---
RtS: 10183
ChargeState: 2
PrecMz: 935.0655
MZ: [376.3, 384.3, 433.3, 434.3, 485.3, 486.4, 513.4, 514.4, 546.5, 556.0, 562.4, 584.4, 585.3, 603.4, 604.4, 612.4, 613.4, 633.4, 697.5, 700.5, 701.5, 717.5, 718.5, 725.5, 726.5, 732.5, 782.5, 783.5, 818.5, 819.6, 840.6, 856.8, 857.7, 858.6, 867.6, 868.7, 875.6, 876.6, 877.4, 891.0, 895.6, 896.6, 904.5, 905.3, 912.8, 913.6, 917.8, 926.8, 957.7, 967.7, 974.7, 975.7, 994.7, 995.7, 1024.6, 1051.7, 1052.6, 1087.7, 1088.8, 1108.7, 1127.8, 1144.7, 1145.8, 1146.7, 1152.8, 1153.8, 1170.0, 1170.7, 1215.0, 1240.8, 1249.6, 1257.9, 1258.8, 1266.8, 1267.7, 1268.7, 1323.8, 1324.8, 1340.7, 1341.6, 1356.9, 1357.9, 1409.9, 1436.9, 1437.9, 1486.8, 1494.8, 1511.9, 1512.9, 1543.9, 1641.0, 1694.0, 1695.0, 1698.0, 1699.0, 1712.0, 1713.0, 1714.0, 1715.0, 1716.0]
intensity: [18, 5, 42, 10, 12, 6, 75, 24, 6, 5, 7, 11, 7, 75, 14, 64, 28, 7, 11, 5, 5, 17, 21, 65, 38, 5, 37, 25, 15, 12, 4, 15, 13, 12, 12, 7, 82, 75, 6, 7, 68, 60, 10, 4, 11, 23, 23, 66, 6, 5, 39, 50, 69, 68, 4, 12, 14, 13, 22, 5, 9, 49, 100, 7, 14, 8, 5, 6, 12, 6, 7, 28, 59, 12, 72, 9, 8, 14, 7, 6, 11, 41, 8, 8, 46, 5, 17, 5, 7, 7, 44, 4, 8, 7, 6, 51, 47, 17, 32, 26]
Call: (+229.16)-PGEVLGLVGTNGIGK(+229.16)
ID confidence: 99%
Theoretical neutral mass: 1868.1137 Da; Precursor error: +1.5 ppm; Bonds covered: 13 of 14; Protein match: ATP-binding cassette sub-family E member 1 (ABCE1, P61221); Residues the ladder does not order: P1-G2
What each peak is: 376.3 is y1; 384.3 is b2; 433.3 is y2; 434.3 is y2 M+1; 485.3 is a3; 513.4 is b3; 514.4 is b3 M+1; 546.5 is y3; 584.4 is a4; 603.4 is y4; 604.4 is y4 M+1; 612.4 is b4; 613.4 is b4 M+1; 697.5 is a5; 700.5 is y5-NH3; 717.5 is y5; 725.5 is b5; 726.5 is b5 M+1; 782.5 is b6; 818.5 is y6; 867.6 is a7; 875.6 is y7; 895.6 is b7; 957.7 is y8-NH3; 974.7 is y8; 994.7 is b8; 1051.7 is b9; 1087.7 is y9; 1127.8 is y10-NH3; 1144.7 is y10; 1152.8 is b10; 1153.8 is b10 M+1; 1240.8 is y11-NH3; 1257.9 is y11; 1266.8 is b11; 1323.8 is b12; 1356.9 is y12; 1436.9 is b13

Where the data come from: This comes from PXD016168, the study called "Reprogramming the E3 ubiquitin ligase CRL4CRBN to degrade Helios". Organism of origin: Homo sapiens. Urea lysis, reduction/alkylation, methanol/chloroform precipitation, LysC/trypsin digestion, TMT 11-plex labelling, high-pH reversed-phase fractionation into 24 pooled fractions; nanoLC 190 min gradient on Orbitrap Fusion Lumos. Sample conditions: run type: fraction series; strain: Jurkat; material: cells; health: T-cell acute lymphoblastic leukemia cell line; time: 4 hours; tmt channels: vehicle (DMSO) x3, ALV1 1 µM, ALV2 1 µM; fraction: 24. Enzyme: trypsin. Instrument and fragmentation method: Orbitrap Fusion Lumos, CID. MS2 resolution: low (0.5 m/z tolerance).